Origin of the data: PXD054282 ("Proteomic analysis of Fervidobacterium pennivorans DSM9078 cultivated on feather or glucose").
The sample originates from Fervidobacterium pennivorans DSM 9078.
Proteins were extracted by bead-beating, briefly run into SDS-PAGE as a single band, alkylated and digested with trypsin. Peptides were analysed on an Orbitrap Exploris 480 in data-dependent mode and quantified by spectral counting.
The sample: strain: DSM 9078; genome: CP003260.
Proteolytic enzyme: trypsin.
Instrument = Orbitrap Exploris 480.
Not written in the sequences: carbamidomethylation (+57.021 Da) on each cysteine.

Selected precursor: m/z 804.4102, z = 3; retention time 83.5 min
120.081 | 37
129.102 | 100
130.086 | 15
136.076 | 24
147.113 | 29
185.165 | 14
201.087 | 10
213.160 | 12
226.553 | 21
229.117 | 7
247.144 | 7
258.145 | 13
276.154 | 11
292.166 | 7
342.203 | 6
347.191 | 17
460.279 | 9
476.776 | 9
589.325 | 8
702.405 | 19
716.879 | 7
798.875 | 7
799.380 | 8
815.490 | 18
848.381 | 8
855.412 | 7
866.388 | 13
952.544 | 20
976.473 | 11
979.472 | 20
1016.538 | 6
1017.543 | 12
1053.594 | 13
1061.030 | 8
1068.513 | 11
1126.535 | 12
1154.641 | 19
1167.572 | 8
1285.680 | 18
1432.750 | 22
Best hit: KYADEGTTIFMTTHILEIAEK
Assignment confidence: confident
Error: -0.1 ppm
Matched intensity: 82%
Bonds covered: 14 of 20
Protein's organism: Fervidobacterium pennivorans
Order not fixed by the main ion series: K1-Y2, A3-T8
Fragment matches: 120.08 [imm(F)]; 129.10 [y1-H2O]; 130.09 [y1-NH3]; 136.08 [imm(Y)]; 147.11 [y1]; 201.09 [int(AE)]; 258.15 [y2-H2O]; 276.15 [y2]; 292.17 [b2]; 347.19 [y3]; 460.28 [y4]; 476.78 [y8++]; 589.33 [y5]; 702.41 [y6]; 716.88 [y12++]; 798.88 [b14++]; 799.38 [b14++ isotope]; 815.49 [y7]; 848.38 [b8-H2O]; 855.41 [b15++]; 866.39 [b8]; 952.54 [y8]; 976.47 [b17++]; 979.47 [b9]; 1053.59 [y9]; 1126.54 [b10]; 1154.64 [y10]; 1285.68 [y11]; 1432.75 [y12]